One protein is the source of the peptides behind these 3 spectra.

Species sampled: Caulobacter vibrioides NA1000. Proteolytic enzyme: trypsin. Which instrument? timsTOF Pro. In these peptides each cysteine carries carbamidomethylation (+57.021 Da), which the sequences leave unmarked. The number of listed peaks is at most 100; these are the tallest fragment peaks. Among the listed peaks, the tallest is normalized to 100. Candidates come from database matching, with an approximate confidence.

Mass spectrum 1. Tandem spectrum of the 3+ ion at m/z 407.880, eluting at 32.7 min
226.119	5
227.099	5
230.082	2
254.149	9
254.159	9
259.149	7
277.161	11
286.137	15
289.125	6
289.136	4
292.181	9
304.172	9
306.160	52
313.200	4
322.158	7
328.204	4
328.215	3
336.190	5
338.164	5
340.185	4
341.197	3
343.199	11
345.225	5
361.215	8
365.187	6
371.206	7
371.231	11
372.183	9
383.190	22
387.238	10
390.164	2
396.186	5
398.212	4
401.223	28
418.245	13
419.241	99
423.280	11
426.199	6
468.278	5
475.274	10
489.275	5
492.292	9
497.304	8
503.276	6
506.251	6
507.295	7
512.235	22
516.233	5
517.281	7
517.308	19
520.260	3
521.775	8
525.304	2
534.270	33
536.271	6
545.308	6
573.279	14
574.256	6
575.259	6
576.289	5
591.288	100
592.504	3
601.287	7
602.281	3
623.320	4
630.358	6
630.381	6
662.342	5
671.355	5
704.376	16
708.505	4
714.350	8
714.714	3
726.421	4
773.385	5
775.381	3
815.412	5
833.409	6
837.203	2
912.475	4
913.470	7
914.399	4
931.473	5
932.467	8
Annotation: 306.16 y2, 419.24 y3, 534.27 y4, 591.29 y5, 704.38 y6, 833.41 y7, 289.14 y2-NH3, 573.28 y5-H2O, 574.26 y5-NH3, 815.41 y7-H2O, 371.21 b3-H2O, 286.14 internal LGD, 340.19 internal PEL, 468.28 internal KPEL, 512.24 internal PELGD
Peptide: YKPELGDLMR
Certainty: almost certain

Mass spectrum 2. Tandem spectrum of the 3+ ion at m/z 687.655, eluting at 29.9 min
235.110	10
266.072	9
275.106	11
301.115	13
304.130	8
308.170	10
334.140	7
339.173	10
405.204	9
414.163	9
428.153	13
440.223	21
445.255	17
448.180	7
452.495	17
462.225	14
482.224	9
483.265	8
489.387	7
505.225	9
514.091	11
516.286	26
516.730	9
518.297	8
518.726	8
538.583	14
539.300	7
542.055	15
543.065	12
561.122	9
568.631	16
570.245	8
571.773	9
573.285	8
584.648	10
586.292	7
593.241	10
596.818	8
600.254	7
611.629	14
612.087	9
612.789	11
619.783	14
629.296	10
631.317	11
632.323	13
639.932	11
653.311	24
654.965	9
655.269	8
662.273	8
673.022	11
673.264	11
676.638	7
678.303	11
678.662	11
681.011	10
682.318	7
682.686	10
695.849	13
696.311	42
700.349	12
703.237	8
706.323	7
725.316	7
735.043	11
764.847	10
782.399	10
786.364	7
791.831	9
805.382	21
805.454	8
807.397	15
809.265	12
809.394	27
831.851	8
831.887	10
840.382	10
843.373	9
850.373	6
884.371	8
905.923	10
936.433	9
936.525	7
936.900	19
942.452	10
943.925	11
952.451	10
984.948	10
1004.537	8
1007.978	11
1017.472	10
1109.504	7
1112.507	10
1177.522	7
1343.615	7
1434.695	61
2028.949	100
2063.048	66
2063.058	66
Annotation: 445.26 y5, 516.29 y6, 631.32 y7, 805.38 y9, 952.45 y10, 308.17 b3, 696.31 b6, 809.39 b7, 405.20 b7 2+, 462.23 b8 2+, 1109.50 b10, 1343.62 b12, 943.93 b19 2+, 700.35 y8-H2O, 678.30 b6-H2O, 482.22 b9-NH3 2+, 619.78 b11-H2O 2+
Peptide: LHGEMQINGEFSSDAAAAGR
Certainty: almost certain

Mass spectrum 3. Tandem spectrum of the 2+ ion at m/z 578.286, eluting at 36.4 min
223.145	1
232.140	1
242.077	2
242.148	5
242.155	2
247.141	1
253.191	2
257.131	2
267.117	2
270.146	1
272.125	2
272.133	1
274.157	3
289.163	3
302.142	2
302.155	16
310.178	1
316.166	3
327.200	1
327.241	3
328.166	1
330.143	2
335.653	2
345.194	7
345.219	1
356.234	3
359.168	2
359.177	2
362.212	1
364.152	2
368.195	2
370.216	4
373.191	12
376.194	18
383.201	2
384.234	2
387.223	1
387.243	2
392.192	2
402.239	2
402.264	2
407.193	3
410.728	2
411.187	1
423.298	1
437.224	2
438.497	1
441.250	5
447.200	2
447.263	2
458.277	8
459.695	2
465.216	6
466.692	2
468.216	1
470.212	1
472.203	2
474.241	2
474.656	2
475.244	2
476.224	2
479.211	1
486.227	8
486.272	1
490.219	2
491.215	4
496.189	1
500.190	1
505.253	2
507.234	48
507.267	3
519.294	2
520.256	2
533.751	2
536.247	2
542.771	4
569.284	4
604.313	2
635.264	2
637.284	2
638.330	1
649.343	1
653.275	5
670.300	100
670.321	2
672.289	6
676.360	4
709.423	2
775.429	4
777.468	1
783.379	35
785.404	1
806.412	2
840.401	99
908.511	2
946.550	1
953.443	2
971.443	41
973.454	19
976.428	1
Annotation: 232.14 y2, 289.16 y3, 376.19 y4, 507.23 y5, 670.30 y6, 335.65 y6 2+, 783.38 y7, 392.19 y7 2+, 840.40 y8, 971.44 y9, 486.23 y9 2+, 542.77 y10 2+, 316.17 b3, 373.19 b4, 486.27 b5, 649.34 b6, 272.13 y3-NH3, 359.17 y4-NH3, 653.28 y6-NH3, 953.44 y9-H2O, 345.19 a4, 458.28 a5, 569.28 parent-H2O 2+, 302.16 internal LMG, 465.22 internal MGLY
Peptide: ALMGLYMSGGR
Certainty: almost certain

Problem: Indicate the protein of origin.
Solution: Aminopeptidase N (pepN, P37893).

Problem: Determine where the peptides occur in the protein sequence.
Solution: ALMGLYMSGGR (108-118), LHGEMQINGEFSSDAAAAGR (651-670), YKPELGDLMR (829-838).

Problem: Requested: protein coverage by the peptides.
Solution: Sequence coverage is 5% (41 of 863 residues).